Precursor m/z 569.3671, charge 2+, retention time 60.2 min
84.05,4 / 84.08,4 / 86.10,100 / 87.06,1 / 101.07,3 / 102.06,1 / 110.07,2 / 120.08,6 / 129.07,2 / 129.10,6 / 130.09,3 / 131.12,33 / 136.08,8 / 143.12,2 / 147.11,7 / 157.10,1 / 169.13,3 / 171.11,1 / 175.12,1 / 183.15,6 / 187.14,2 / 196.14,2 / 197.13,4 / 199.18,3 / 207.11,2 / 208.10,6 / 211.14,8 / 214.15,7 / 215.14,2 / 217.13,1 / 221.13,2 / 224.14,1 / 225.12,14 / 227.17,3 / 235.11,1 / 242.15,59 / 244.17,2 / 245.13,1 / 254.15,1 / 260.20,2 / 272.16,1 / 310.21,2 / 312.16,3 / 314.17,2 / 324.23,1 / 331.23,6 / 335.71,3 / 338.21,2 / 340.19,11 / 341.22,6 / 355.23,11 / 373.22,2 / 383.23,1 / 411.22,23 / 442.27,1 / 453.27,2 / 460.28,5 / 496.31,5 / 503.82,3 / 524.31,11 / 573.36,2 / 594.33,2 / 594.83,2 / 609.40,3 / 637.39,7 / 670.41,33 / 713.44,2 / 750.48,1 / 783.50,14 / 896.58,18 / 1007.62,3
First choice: LQILPLEAIK
Assignment confidence: very strong
Modified residues: none; Theoretical neutral mass: 1136.7169 Da; Observed mass: 1136.720 Da
Ion assignments:
86.10 imm. L/I
242.15 b2
670.41 y6
411.22 int. PLEA
896.58 y8
783.50 y7
225.12 b2-NH3
340.19 int. PLE
524.31 int. PLEAI
355.23 b3
211.14 int. LP
147.11 y1
214.15 a2
183.15 int. LP-CO
129.10 y1-H2O
331.23 y3
460.28 y4
84.05 imm. E-H2O
84.08 imm. K-NH3
335.71 y6^2+
503.82 y9-H2O^2+
130.09 y1-NH3
1007.62 y9-NH3
101.07 imm. Q
227.17 int. IL
199.18 int. IL-CO
314.17 int. LEA
453.27 int. LPLE
260.20 y2
573.36 y5
338.21 b3-NH3
324.23 int. ILP
102.06 imm. E
224.14 b2-H2O
442.27 y4-H2O

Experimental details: Cleavage enzyme: trypsin. Fragmented using HCD.